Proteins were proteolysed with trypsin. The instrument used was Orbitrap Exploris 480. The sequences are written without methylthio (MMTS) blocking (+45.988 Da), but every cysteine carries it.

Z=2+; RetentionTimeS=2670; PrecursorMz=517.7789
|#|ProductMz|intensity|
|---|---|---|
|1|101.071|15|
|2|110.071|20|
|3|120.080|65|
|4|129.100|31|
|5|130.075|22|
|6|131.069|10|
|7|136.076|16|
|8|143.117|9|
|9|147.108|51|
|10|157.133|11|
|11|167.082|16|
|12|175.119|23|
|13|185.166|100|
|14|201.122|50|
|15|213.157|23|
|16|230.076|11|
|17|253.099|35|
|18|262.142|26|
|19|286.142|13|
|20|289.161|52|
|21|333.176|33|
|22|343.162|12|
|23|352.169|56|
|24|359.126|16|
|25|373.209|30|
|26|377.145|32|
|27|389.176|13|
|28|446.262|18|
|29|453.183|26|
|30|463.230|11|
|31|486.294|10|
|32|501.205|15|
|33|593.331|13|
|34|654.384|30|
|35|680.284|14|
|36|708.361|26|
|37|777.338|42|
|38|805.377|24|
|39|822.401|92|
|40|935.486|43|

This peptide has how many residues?
9 residues long.

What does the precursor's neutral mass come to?
1033.543 Da, from (m/z − 1.00728) × 2.

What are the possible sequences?
VLNDFLADK (prob. 0.99)

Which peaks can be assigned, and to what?
120.08: F immonium | 185.17: a2 | 213.16: b2 | 230.08: internal-ND | 262.14: y2 | 333.18: y3 | 343.16: internal-LND | 377.15: internal-NDF | 446.26: y4 | 593.33: y5 | 708.36: y6 | 805.38: y7-NH3 | 822.40: y7 | 935.49: y8

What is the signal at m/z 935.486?
The ion y8 gives the peak at m/z 935.486; it corresponds to the last 8 residues (LNDFLADK), charge 1+.